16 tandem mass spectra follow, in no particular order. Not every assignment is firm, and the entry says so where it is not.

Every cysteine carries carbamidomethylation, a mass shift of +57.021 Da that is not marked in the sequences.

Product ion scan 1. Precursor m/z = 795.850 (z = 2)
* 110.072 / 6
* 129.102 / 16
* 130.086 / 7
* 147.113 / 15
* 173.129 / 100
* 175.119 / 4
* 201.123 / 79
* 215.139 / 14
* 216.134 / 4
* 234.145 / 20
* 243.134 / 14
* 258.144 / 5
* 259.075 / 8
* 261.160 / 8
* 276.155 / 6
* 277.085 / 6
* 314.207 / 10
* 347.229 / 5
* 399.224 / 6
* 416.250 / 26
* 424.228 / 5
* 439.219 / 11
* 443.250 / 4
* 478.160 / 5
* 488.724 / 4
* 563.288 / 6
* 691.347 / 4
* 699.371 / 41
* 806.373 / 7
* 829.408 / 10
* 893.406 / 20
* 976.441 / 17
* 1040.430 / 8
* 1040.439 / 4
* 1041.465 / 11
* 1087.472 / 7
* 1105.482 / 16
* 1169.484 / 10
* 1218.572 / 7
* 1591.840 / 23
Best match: no peptide assigned

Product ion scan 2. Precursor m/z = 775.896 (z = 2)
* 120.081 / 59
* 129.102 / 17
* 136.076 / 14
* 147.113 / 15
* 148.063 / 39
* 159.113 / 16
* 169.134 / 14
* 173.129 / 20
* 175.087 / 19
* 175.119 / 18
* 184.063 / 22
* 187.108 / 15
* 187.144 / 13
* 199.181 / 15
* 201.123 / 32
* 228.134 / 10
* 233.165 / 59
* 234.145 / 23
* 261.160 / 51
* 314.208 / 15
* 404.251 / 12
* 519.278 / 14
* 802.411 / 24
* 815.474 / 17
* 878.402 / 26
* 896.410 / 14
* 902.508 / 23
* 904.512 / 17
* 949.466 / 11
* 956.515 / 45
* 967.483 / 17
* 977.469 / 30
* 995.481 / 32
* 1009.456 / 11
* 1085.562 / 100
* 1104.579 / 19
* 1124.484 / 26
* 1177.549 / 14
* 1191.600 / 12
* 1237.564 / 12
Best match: unidentified

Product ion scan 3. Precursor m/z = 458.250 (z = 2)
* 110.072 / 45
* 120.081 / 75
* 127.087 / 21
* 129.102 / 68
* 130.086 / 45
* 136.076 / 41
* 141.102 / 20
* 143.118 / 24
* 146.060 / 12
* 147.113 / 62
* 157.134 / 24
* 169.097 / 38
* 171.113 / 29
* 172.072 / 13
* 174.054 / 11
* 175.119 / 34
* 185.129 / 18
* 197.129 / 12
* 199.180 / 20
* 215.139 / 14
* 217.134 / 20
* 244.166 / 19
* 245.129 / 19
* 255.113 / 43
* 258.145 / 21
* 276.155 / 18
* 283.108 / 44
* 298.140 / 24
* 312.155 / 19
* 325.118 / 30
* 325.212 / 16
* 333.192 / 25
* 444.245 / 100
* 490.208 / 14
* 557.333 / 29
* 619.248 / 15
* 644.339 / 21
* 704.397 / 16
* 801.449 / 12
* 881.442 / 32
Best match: NPFLPAEK
Certainty: 98%
Assignments: 147.113 is y1, 276.155 is y2, 444.245 is y4, 557.333 is y5, 704.397 is y6, 801.449 is y7, 129.102 is y1-H2O, 130.086 is y1-NH3, 258.145 is y2-H2O, 298.140 is internal-PAE, 120.081 is Imm-F

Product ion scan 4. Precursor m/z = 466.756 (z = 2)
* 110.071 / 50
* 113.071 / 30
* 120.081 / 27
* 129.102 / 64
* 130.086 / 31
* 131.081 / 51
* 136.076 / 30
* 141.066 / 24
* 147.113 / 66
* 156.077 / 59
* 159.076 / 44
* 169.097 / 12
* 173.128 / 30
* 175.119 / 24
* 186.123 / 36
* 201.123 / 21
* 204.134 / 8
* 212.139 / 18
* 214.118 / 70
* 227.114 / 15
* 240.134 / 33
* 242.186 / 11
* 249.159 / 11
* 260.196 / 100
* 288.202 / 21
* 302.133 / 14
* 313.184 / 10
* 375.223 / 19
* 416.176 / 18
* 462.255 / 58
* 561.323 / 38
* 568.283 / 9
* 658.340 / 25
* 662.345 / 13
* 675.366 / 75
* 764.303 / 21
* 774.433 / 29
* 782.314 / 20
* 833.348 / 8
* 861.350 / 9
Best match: GTVNVSDLK
Certainty: 99%
Assignments: 147.113 is y1, 260.196 is y2, 375.223 is y3, 462.255 is y4, 561.323 is y5, 675.366 is y6, 774.433 is y7, 159.076 is b2, 129.102 is y1-H2O, 130.086 is y1-NH3, 242.186 is y2-H2O, 658.340 is y6-NH3, 141.066 is b2-H2O, 240.134 is b3-H2O, 131.081 is a2, 173.128 is internal-TV-CO, 186.123 is internal-VN-CO, 201.123 is internal-TV, 214.118 is internal-VN, 302.133 is internal-VSD, 313.184 is internal-VNV, 416.176 is internal-NVSD

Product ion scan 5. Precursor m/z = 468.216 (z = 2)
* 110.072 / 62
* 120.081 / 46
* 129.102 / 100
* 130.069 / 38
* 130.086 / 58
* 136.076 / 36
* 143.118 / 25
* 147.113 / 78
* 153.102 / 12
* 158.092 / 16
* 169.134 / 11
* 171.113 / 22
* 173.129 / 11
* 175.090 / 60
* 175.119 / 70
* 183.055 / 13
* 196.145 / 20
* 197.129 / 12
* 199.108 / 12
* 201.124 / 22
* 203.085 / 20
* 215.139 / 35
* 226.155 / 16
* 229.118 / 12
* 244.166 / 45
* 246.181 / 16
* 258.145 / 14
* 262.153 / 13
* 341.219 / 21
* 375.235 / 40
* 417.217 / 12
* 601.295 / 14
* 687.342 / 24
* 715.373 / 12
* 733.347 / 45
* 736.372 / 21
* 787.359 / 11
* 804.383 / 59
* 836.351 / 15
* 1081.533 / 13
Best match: MANESEVR
Certainty: 65%
Assignments: 175.119 is y1, 733.347 is y6, 804.383 is y7, 203.085 is b2, 158.092 is y1-NH3, 601.295 is y5-H2O, 787.359 is y7-NH3, 175.090 is a2

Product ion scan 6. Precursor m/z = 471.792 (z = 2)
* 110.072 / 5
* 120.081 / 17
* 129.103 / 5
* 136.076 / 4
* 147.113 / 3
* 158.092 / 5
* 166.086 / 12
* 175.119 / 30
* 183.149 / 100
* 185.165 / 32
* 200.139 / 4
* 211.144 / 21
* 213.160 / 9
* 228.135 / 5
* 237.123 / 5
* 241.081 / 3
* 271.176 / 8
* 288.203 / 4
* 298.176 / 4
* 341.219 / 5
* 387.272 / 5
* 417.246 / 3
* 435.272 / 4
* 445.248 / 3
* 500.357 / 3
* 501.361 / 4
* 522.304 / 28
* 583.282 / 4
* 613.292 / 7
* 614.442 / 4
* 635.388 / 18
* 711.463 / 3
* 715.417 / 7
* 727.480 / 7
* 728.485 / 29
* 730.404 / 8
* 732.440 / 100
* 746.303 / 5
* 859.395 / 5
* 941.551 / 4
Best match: none found

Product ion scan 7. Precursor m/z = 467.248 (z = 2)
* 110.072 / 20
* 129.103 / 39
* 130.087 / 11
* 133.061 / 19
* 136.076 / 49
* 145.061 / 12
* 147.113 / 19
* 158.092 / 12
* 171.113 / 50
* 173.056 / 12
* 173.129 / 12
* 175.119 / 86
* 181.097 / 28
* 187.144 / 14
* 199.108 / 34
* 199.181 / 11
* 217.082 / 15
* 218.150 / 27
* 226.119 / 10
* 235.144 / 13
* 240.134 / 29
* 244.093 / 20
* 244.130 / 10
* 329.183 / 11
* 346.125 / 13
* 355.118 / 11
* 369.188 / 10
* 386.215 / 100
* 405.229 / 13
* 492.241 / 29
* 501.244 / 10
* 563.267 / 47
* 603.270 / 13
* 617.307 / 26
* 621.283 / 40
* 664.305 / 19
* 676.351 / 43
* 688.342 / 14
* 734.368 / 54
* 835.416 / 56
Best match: GSILSEEAK
Certainty: 95%
Assignments: 147.113 is y1, 218.150 is y2, 563.267 is y5, 676.351 is y6, 145.061 is b2, 129.103 is y1-H2O, 130.087 is y1-NH3, 329.183 is y3-H2O, 386.215 is y7-H2O^2, 240.134 is b3-H2O, 346.125 is internal-SEE

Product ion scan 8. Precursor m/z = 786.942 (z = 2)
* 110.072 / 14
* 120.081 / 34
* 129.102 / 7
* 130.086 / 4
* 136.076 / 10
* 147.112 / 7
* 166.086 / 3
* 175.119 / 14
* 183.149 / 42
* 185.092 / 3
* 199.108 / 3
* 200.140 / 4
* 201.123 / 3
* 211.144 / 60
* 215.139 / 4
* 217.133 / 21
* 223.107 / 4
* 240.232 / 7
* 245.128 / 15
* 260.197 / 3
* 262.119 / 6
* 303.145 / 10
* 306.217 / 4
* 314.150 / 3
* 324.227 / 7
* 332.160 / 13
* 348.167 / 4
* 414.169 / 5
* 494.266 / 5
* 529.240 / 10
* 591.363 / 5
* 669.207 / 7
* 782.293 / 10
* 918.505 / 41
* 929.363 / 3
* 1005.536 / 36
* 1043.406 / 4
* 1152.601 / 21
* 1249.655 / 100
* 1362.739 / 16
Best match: IPIPTTPPFNPGPPK
Certainty: 60%
Assignments: 147.112 is y1, 1152.601 is y11, 1249.655 is y12, 1362.739 is y13, 211.144 is b2, 324.227 is b3, 129.102 is y1-H2O, 130.086 is y1-NH3, 306.217 is b3-H2O, 183.149 is a2, 199.108 is internal-PT, 217.133 is internal-PF-CO, 245.128 is internal-PF, 262.119 is internal-FN, 120.081 is Imm-F

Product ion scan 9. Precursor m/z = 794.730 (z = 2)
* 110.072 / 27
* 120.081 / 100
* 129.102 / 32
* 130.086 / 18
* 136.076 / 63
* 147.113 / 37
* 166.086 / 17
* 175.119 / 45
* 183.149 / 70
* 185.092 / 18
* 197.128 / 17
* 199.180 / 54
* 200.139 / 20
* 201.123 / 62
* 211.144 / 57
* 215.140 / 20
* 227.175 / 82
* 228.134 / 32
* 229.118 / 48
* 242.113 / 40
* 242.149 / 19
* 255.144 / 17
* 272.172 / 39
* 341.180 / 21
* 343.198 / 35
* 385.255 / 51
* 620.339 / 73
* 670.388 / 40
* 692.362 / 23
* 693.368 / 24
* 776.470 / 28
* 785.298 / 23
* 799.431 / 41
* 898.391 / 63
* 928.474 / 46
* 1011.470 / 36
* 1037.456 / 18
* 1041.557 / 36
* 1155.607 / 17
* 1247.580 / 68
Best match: unassigned

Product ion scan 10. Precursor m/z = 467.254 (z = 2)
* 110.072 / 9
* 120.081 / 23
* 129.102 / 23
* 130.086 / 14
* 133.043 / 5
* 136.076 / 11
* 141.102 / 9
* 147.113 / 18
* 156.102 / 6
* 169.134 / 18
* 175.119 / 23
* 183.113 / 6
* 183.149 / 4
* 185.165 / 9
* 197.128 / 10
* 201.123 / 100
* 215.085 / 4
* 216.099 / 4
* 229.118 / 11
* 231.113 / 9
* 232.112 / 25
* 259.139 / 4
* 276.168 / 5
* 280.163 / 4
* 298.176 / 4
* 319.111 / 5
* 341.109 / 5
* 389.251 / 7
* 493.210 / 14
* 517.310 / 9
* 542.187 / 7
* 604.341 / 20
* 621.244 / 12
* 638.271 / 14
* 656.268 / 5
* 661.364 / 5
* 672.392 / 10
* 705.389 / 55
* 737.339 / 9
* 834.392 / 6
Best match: DITSQITR
Certainty: 95%
Assignments: 175.119 is y1, 276.168 is y2, 389.251 is y3, 517.310 is y4, 604.341 is y5, 705.389 is y6, 229.118 is b2, 259.139 is y2-NH3, 201.123 is a2, 216.099 is internal-SQ

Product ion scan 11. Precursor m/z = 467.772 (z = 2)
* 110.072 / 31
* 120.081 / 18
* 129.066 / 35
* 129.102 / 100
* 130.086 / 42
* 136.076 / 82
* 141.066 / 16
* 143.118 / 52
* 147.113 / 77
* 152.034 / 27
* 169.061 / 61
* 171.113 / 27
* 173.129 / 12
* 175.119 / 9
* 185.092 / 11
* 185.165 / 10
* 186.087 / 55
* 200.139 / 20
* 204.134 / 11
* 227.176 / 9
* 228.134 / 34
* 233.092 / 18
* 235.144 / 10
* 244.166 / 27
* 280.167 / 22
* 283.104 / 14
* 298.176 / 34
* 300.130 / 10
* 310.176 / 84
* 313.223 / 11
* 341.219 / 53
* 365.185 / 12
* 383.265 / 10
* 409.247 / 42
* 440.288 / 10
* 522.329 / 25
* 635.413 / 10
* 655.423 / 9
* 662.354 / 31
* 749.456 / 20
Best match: GQNLLVYK
Certainty: 98%
Assignments: 147.113 is y1, 310.176 is y2, 409.247 is y3, 522.329 is y4, 635.413 is y5, 749.456 is y6, 186.087 is b2, 300.130 is b3, 129.102 is y1-H2O, 130.086 is y1-NH3, 169.061 is b2-NH3, 283.104 is b3-NH3, 200.139 is internal-NL-CO, 227.176 is internal-LL, 228.134 is internal-NL, 341.219 is internal-NLL, 440.288 is internal-NLLV, 136.076 is Imm-Y

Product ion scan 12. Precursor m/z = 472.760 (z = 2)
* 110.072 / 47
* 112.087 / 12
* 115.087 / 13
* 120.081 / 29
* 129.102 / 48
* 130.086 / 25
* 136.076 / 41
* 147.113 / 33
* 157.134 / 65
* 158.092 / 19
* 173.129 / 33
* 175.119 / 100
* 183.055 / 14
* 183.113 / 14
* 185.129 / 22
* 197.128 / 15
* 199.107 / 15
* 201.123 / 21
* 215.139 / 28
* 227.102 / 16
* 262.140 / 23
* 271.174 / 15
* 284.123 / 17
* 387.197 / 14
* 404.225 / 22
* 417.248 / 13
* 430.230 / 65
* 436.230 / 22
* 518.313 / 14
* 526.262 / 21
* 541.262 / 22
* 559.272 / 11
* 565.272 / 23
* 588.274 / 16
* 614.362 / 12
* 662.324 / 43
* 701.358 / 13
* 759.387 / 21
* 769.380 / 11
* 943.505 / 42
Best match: unidentified

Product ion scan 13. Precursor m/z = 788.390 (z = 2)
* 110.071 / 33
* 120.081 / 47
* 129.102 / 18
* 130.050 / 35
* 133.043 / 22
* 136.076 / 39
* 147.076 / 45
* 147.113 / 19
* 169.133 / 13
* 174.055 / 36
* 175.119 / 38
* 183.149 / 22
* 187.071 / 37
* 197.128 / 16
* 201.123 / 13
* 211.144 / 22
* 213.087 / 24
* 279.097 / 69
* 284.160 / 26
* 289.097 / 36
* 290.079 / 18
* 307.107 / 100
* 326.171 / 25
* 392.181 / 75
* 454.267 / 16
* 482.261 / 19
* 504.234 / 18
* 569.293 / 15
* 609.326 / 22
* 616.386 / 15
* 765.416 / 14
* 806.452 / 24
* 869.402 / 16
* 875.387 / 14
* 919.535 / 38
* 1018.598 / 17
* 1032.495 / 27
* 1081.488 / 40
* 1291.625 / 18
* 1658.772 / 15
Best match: YDILPVSPLDGVCQ
Certainty: 90%
Assignments: 147.076 is y1, 307.107 is y2, 875.387 is y8, 279.097 is b2, 392.181 is b3, 130.050 is y1-NH3, 289.097 is y2-H2O, 290.079 is y2-NH3, 284.160 is internal-PVS, 326.171 is internal-PLD, 482.261 is internal-PLDGV, 609.326 is internal-PVSPLD, 133.043 is Imm-C(cam), 136.076 is Imm-Y

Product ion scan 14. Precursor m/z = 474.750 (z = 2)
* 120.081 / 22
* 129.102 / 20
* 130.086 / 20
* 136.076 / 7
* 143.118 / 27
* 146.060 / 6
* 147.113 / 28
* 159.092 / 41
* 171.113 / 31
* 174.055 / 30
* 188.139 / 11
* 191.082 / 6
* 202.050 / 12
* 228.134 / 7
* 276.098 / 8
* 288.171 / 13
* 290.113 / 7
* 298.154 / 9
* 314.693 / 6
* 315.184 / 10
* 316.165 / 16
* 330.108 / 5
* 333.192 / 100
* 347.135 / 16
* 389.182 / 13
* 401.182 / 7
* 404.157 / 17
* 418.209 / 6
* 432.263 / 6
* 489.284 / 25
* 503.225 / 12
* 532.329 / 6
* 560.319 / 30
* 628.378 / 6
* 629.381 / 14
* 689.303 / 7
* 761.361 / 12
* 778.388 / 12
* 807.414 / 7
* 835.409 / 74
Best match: no confident match

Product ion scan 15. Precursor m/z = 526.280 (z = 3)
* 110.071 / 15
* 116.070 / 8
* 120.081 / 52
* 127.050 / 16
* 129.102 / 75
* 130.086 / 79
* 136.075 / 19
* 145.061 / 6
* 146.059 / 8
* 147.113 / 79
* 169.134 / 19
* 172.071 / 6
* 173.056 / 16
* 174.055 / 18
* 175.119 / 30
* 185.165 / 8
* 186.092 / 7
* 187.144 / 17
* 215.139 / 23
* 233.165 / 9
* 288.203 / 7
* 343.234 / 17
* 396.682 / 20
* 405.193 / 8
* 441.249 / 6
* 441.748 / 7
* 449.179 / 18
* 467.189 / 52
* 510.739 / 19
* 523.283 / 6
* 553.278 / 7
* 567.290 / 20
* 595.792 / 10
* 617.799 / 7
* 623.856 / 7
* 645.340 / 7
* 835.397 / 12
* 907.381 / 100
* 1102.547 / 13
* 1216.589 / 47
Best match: no reliable match

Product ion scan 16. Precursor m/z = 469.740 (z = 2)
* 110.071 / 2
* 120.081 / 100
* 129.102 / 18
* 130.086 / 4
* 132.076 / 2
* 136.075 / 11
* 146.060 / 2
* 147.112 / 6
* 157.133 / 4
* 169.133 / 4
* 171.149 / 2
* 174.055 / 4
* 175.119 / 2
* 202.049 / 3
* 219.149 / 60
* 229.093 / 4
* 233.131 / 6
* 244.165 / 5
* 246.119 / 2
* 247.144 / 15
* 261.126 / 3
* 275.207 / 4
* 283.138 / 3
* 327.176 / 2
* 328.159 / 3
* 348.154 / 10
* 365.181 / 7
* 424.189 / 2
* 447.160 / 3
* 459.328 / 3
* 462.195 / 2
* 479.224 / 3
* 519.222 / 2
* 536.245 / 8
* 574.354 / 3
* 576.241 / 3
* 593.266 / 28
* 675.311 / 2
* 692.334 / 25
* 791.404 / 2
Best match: not identified

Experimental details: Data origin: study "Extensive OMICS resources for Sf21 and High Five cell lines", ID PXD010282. Species listed for the study: Spodoptera frugiperda and Trichoplusia ni. Proteolysis was carried out with trypsin. Note that fragments of known charge are reported as if singly charged.